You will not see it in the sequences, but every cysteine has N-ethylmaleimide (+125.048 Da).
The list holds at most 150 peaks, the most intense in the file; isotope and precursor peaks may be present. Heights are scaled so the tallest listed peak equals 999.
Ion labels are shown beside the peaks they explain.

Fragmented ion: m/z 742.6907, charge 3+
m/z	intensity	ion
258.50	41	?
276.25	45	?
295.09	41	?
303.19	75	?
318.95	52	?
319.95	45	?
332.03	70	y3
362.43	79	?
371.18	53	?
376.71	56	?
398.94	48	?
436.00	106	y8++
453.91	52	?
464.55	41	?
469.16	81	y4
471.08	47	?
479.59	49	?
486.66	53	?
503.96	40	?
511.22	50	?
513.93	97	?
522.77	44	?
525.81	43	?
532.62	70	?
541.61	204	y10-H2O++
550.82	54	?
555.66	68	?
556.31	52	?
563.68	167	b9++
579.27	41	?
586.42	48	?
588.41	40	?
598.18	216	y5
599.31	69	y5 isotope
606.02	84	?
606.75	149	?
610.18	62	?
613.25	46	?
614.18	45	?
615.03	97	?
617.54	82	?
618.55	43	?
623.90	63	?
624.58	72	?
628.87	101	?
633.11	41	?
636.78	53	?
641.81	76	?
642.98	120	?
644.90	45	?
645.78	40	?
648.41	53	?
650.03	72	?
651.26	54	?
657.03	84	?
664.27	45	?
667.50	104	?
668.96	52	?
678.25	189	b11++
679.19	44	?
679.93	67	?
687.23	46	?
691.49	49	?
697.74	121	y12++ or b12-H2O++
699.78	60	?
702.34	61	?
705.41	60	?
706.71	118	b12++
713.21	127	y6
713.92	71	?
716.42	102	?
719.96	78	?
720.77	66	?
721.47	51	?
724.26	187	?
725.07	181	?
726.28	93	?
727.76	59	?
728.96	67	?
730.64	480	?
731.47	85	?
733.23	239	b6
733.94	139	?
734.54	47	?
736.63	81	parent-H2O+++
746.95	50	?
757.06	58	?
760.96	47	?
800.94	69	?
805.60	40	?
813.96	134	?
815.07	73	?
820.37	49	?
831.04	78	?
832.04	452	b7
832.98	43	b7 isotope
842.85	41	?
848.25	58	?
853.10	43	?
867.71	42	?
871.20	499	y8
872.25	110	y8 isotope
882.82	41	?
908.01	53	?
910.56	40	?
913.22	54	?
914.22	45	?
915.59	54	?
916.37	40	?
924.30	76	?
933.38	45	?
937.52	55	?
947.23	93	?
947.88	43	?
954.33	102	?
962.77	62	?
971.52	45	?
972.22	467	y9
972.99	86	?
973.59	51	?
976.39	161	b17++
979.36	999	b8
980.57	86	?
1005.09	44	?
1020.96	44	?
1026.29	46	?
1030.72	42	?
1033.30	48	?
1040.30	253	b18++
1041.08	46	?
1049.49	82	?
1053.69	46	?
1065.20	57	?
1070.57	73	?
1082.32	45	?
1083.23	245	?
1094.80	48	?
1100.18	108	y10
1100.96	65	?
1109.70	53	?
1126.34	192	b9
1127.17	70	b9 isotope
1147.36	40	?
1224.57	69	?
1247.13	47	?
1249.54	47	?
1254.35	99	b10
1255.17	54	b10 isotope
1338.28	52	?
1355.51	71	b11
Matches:
#1 RIQGYDVFFQTGTDEHGQK (confident)
PTMs: none
Monoisotopic mass: 2225.0501 Da
Share of listed intensity explained: 39%
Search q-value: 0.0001
Stretches of unproven order: R1-D6

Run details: The peptides result from digestion with trypsin. These are CID spectra acquired on Orbitrap Fusion Lumos. Fragment tolerance: 0.5 m/z.